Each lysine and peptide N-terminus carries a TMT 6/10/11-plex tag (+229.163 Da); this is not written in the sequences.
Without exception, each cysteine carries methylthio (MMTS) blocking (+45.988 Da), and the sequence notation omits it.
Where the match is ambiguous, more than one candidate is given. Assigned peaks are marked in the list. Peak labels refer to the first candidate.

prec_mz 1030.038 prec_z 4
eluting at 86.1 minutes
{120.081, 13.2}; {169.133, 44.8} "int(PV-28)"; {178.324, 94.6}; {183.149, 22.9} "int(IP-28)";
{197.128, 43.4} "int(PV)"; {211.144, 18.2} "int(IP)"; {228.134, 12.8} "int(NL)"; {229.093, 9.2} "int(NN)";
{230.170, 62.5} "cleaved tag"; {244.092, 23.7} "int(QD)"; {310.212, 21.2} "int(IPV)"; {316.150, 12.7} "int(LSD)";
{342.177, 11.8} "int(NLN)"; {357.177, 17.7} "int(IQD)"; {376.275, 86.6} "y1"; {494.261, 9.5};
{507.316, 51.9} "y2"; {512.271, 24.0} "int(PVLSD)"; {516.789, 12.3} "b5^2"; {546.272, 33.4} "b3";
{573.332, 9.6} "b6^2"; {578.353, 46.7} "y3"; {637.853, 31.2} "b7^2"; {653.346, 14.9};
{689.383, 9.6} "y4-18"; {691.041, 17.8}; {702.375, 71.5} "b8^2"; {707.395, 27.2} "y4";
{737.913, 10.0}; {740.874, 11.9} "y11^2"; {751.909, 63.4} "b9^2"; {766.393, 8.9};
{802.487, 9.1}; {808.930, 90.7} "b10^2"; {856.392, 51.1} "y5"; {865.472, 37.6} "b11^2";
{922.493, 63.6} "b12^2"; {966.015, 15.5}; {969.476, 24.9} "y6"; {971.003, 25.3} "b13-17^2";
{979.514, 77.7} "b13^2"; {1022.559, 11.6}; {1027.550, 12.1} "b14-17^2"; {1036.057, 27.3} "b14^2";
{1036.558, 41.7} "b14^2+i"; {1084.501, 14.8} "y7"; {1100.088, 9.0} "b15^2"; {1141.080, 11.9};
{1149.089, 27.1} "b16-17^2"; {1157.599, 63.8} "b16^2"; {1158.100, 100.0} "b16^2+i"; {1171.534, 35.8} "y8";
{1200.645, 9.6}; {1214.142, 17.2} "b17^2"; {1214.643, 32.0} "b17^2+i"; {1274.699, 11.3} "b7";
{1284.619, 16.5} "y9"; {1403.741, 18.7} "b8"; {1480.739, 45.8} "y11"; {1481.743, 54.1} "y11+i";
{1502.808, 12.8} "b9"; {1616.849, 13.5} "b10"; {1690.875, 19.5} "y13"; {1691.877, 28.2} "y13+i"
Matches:
1) SNDKELEEVNLNNIQDIPIPVLSDLCEAMK, 99%
Modifications: only the fixed ones; Molecular formula: C169[13C]12H301N40[15N]3O58S3; Calculated mass: 4116.1401 Da; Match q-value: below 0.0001; From protein: Tropomodulin-4 (Tmod4, Q9JLH8); Observed mass: 4116.123 Da; Order not shown by the fragments: S1-D3, K4-E5, P18-I19, P20-V21

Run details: The sample originates from Mus musculus. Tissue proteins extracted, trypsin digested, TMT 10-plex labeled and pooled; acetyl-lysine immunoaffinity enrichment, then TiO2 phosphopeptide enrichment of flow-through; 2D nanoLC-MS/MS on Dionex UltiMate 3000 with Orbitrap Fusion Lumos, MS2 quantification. Sample conditions: strain: C57BL/6J; material: quadriceps muscle; extract: TiO2 phosphopeptide enrichment (acetyl-lysine flow-through); sex: female; mixed groups: young, aged, aged + Corylin, pooled reference. The protein sample was treated with trypsin for digestion. Tandem mass spectra were obtained on Orbitrap Fusion Lumos.